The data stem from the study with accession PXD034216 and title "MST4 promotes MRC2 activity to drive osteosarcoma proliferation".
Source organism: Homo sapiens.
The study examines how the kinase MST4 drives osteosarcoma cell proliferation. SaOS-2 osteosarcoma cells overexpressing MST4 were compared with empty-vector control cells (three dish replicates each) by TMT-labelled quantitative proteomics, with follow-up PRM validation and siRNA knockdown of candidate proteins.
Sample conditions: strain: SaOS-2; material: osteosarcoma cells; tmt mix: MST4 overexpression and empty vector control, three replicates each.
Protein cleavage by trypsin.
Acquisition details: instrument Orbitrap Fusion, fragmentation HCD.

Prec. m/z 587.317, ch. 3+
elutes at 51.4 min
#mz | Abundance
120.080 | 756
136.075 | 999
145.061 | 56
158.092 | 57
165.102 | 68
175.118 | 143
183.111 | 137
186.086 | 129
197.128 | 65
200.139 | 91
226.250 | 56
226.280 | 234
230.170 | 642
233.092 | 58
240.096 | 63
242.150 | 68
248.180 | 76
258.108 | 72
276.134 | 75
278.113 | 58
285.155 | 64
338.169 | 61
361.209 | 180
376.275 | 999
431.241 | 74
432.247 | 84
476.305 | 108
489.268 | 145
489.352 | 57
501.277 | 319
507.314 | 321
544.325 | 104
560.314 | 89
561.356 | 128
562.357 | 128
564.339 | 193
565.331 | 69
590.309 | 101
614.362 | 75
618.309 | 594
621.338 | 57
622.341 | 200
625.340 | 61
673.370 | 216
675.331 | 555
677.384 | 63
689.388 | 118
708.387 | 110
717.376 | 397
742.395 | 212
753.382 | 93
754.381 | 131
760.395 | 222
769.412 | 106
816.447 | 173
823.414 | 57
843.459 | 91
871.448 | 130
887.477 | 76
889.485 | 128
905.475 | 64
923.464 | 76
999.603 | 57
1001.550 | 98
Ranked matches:
1) [+229.1629]-AMQDPVFQLPTAGR (0.98)
Chemical formula: C75[13C]4H127N20[15N]O22S; Monoisotopic mass: 1758.9290 Da; Backbone bonds with an ion: 6 of 13; From protein: Golgin subfamily A member 1 (GOLGA1, Q92805); Residues: 592-605
Ions assigned: 120.080 [imm(F)], 158.092 [y1-NH3], 175.118 [y1], 230.170 [tag ion], 432.247 [b2], 501.277 [y5], 614.362 [y6], 675.331 [b4], 754.381 [b5-H2O], 843.459 [a6], 871.448 [b6], 889.485 [y8]